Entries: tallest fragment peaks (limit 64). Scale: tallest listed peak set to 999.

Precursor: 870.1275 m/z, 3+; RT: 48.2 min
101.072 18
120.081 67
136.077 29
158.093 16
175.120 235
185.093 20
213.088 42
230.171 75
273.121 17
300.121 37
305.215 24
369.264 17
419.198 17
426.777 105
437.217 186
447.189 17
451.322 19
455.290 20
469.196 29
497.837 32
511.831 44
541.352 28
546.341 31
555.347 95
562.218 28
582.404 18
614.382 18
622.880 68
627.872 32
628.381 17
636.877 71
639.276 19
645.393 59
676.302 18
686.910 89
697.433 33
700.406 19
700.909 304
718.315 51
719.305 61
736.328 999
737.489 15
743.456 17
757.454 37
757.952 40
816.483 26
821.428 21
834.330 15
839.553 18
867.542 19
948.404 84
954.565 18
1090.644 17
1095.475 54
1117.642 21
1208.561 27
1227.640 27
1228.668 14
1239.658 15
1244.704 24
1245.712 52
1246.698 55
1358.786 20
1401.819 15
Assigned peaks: 101.07 imm Q; 120.08 imm F; 136.08 imm Y; 158.09 y1-NH3; 175.12 y1; 185.09 internal PS; 213.09 internal PD; 273.12 y2-NH3; 300.12 internal DPS; 305.22 whole tag; 369.26 b1(2+); 426.78 b2(2+); 437.22 y3; 447.19 internal PSDF; 455.29 b3(2+); 511.83 b4(2+); 546.34 b5-H2O(2+); 555.35 b5(2+); 562.22 internal PSDFD; 627.87 b6-H2O(2+); 636.88 b6(2+); 639.28 y5; 700.91 b7(2+); 718.32 y6-H2O; 719.31 y6-NH3; 736.33 y6; 757.45 b8(2+); 757.95 b8(2+) M+1; 834.33 y7-NH3; 948.40 y8; 1095.48 y9; 1208.56 y10
Possible identities:
1) [TMTpro]-K[TMTpro]DGLSYQIFPDPSDFDR: 99%
Elemental formula: C106[13C]14H180N24[15N]4O36 | Calculated monoisotopic mass: 2607.3466 Da | Error: +5.4 ppm | Share of listed intensity explained: 75% | Protein match: Protein LBH (Lbh, Q9CX60) | Residues: 37-53 | Species: Mus musculus | Observed mass: 2607.361 Da

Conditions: Sample organism: Mus musculus. Conditions of this sample: material: medial prefrontal cortex. The proteins were cleaved with trypsin. Spectrometer: Orbitrap Fusion Lumos.